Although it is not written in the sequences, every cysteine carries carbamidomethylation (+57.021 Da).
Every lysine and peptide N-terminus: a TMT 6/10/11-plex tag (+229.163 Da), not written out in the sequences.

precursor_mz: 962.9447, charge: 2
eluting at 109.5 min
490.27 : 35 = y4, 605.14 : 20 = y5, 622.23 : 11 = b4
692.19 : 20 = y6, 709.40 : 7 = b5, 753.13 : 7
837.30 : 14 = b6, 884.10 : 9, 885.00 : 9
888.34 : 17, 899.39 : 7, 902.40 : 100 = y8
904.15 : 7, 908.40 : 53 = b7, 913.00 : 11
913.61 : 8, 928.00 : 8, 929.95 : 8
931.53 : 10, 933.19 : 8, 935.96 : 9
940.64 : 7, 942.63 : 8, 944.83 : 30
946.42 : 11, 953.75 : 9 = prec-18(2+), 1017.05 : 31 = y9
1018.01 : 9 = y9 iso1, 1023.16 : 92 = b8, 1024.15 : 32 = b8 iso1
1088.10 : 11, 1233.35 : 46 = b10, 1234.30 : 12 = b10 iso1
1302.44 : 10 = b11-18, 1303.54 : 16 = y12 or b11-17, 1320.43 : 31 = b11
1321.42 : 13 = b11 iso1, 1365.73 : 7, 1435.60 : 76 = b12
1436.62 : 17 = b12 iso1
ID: SFSASQADPLSDPDQM (confident)
Formula: C78[13C]4H126N19[15N]O31S | Theoretical neutral mass: 1923.8723 Da | Precursor mass error: +1.3 ppm | Matched intensity: 77% | Bond coverage: 8 of 15 | From protein: Pro-glucagon (GCG, P01275) | Position in protein: 32-47 | Neutral mass: 1923.875 Da | Termini: one end was not made by the enzyme | Order not shown by the fragments: S1-A4, P9-L10, P13-M16

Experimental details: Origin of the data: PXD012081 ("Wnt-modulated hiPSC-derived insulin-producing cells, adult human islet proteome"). The sample analysed here came from Homo sapiens. Experimental condition: run type: fraction series; material: hiPSC-derived pancreatic endocrine cells and adult pancreatic islets (mixed in TMT pool); extract: basic pH reversed-phase peptide fraction. Cleavage enzyme: trypsin. Fragmentation was carried out by CID, with Orbitrap Fusion as the instrument. Expect fragment mass errors of up to 0.5 m/z.